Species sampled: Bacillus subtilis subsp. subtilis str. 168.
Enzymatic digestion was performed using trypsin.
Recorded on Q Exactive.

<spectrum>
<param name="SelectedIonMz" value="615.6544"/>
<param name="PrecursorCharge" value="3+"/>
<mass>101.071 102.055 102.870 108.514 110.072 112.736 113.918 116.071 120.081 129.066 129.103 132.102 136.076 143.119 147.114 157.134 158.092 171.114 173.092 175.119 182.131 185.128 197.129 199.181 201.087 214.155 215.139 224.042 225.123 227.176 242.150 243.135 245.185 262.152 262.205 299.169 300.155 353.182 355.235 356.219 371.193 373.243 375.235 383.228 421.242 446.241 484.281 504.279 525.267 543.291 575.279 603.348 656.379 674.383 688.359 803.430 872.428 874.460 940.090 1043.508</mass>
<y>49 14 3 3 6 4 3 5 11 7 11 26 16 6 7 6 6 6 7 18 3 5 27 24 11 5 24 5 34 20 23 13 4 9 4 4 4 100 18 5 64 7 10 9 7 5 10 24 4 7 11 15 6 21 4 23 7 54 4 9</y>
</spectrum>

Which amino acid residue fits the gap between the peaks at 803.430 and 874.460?
Measured gap 71.030 versus residue mass 71.037: a match to alanine (A).

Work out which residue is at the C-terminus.
That is arginine (R).

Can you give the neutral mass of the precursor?
Computed: 1843.941 Da. Method: (m/z − 1.00728) × 3.

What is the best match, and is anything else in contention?
LLANMTNNVAEAVELSR (0.99)

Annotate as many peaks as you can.
int VAEA 371.19
y8 874.46
y4 504.28
a2 199.18
y7 803.43
y6 674.38
b2 227.18
y1 175.12
y5 603.35
E immonium 102.06
y3 375.24
y2 262.15
b8 872.43
b5 543.29
y6-H2O 656.38
y1-NH3 158.09
int VAE 300.16

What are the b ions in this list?
b2, b5 and b8.

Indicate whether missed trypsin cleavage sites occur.
No site was missed.

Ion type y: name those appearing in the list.
y1, y2, y3, y4, y5, y6, y7 and y8.